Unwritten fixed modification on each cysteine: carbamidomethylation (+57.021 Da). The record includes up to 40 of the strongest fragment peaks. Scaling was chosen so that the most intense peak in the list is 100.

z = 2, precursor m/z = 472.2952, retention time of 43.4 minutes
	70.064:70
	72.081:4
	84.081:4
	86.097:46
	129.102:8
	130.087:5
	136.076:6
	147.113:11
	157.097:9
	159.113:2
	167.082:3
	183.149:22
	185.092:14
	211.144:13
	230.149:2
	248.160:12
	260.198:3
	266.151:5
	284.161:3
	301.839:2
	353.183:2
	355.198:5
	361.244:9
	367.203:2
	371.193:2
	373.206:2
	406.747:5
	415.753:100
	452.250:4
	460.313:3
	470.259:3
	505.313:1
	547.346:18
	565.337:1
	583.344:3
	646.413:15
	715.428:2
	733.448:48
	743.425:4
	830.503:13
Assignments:
- y1 +K, 147.11
- y2 +T, 248.16
- y3 +L, 361.24
- y4 +V, 460.31
- y5 +S, 547.35
- y6 +V, 646.41
- y7 +S, 733.45
- y8 +P, 830.50
- y8^2+, 415.75
- b2 +LP, 211.14
- b6, 583.34
- y1-H2O, 129.10
- y1-NH3, 130.09
- y2-H2O, 230.15
- y7-H2O, 715.43
- y8-H2O^2+, 406.75
- b6-H2O, 565.34
- a2, 183.15
- int PS-CO, 157.10
- int PS-H2O, 167.08
- int PS, 185.09
- int PSV-H2O, 266.15
- int PSV, 284.16
- int PSVS, 371.19
- int SVSV, 373.21
- int PSVSV, 470.26
- P immonium, 70.06
- V immonium, 72.08
- K-NH3 immonium, 84.08
- L/I immonium, 86.10
Best candidate: LPSVSVLTK 99%
PTMs: none
Chemical formula: C43H78N10O13
Calculated mass: 942.5750 Da
Precursor error: +0.9 ppm
Share of listed intensity explained: 94%
Backbone bonds with an ion: 8 of 8
Source protein: Protein disulfide-isomerase (SMACR_00384, A0A8S8ZR77)
Protein's organism: Sordaria macrospora
Observed mass: 942.576 Da
Specificity: one end was not made by the enzyme
Stretches of unproven order: none

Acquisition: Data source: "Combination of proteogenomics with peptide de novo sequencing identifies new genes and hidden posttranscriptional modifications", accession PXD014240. Sample from Sordaria macrospora. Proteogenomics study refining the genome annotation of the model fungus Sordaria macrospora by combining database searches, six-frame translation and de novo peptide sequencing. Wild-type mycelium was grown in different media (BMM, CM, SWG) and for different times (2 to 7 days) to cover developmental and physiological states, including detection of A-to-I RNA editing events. Recorded for this sample: strain: R19027 (wild type); genotype: wild type; genome: PRJNA391581; material: mycelium; time: 7 days; medium: BMM liquid medium; method: trypsin digestion, pH 8. Peptides were generated by digestion with trypsin.